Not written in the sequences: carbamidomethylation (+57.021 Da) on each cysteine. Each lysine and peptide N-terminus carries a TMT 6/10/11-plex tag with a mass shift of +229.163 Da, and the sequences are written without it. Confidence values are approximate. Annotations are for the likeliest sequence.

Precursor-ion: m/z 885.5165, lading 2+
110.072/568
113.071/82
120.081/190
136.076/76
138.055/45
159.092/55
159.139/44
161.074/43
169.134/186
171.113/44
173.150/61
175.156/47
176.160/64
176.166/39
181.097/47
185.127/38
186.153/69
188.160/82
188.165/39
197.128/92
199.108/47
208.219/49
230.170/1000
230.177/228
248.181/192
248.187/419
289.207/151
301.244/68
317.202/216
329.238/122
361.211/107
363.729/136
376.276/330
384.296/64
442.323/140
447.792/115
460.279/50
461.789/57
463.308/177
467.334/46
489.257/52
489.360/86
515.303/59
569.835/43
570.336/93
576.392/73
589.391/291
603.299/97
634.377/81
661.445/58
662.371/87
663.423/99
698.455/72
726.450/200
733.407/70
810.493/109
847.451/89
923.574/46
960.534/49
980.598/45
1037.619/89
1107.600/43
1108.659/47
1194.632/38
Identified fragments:
- F immonium, 120.081
- intact tag, 230.170
- a1, 289.207
- b1, 317.202
- y1, 376.276
- y2, 463.308
- b3, 515.303
- y3, 576.392
- a4, 634.377
- b4, 662.371
- y4, 663.423
- b5, 733.407
- y5, 810.493
- b7, 847.451
- y6, 923.574
- b8, 960.534
- y7, 980.598
- y8, 1037.619
- b9, 1107.600
- y9, 1108.659
- b10, 1194.632
What it could be:
1. SPTFAGGLFSISK (99%)
Molecular formula: C77[13C]8H134N16[15N]2O22; Mass error: +3.1 ppm; Share of listed intensity explained: 40%; Bond coverage: 11 of 12; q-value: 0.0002; Source protein: Polypeptide N-acetylgalactosaminyltransferase 6 (GALNT6, Q8NCL4); Position in protein: 351-363; Observed mass: 1769.018 Da

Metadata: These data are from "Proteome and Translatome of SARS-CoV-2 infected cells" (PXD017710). Organism: Homo sapiens. Methanol/chloroform precipitation, urea lysis, LysC/trypsin digestion, C18 SepPak desalting, TMT labelling, pooling, high-pH reversed-phase fractionation (8 fractions); Q Exactive HF. Sample details: run type: fraction series; material: cells; fraction: 8. Proteins were subjected to digestion with trypsin. For these measurements the instrument was Q Exactive HF and fragmentation was done by HCD.